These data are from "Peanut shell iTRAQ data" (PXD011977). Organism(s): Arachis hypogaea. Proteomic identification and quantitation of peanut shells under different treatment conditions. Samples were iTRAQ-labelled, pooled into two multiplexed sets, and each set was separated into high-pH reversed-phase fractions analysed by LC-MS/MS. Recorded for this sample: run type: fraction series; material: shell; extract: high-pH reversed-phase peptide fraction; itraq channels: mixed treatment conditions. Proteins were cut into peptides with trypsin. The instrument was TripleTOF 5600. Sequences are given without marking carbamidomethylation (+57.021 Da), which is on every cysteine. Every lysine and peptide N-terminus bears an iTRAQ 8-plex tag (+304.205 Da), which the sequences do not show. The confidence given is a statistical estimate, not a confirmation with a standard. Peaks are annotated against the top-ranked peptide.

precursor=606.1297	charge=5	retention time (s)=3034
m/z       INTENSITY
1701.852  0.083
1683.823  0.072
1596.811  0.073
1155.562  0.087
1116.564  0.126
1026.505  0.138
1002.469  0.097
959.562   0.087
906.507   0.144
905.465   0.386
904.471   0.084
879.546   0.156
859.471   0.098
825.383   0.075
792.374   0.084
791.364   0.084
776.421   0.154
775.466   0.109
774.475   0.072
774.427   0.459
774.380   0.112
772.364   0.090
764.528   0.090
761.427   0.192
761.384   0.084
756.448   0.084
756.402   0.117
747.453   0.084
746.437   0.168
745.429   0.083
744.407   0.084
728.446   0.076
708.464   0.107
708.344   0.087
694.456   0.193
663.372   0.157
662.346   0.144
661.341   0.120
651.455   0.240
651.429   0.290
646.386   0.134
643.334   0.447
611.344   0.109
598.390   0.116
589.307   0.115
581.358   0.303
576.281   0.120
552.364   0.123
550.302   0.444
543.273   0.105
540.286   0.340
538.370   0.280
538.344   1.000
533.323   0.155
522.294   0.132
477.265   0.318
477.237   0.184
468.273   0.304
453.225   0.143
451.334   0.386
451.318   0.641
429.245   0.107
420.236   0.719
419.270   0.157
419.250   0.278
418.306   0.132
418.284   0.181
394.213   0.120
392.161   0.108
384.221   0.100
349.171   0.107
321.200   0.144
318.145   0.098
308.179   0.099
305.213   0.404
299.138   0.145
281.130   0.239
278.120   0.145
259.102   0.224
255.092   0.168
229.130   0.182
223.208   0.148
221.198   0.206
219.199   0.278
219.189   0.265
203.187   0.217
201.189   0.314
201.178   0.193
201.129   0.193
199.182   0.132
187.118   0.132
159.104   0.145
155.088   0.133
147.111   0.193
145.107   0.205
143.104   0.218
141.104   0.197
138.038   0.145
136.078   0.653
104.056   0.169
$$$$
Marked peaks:
ion	m/z
imm. M	104.056
imm. Y	136.078
intact tag	305.213
b1+	420.236
y1+	451.318
b2+	477.265
y2+	538.344
b4-H2O+	643.334
y3+	651.429
b4+	661.341
a5+	746.437
y4+	764.528
b5+	774.427
y5+	879.546
b6+	905.465
b9+	1116.564
Peptide matches: {"N[Deamidated]GPSLMPGGSLQAYNNIQDILSK": 0.98}
Modified residues: deamidation on N1
Intensity explained: 32%
Backbone bonds with an ion: 11 of 22
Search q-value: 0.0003
Residues the ladder does not order: P3-S4, P7-G9, S10-Q18